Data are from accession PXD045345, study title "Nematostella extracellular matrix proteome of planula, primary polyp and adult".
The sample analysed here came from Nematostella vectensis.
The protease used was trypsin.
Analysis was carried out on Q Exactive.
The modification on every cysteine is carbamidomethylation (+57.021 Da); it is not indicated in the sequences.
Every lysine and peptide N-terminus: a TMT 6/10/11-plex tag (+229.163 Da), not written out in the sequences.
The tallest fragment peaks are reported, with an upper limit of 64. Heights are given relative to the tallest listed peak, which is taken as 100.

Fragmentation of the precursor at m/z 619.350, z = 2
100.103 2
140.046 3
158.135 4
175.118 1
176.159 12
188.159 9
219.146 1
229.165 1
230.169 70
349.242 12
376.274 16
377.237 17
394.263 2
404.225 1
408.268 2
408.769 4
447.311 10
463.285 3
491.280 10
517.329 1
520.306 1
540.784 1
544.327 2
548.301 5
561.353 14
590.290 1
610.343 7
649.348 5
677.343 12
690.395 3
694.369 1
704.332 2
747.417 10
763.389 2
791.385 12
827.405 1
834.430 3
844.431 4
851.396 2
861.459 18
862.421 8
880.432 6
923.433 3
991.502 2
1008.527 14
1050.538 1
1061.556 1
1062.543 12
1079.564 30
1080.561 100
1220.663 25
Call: FNGENAK (prob. 99%)
Theoretical neutral mass: 1236.6868 Da; Matched intensity: 49%; Cleavages seen: 6 of 6; Protein: Uncharacterized protein (NEMVEDRAFT_v1g208719, A7S971); Location: 45-51; Taxon: Nematostella vectensis; Order taken from the database: none
Interpreted peaks: 230.169 is whole tag | 349.242 is a1 | 376.274 is y1 | 377.237 is b1 | 447.311 is y2 | 463.285 is a2 | 491.280 is b2 | 520.306 is a3 | 544.327 is y3-NH3 | 548.301 is b3 | 561.353 is y3 | 610.343 is precursor-H2O++ | 649.348 is a4 | 677.343 is b4 | 690.395 is y4 | 747.417 is y5 | 763.389 is a5 | 791.385 is b5 | 834.430 is a6 | 861.459 is y6 | 862.421 is b6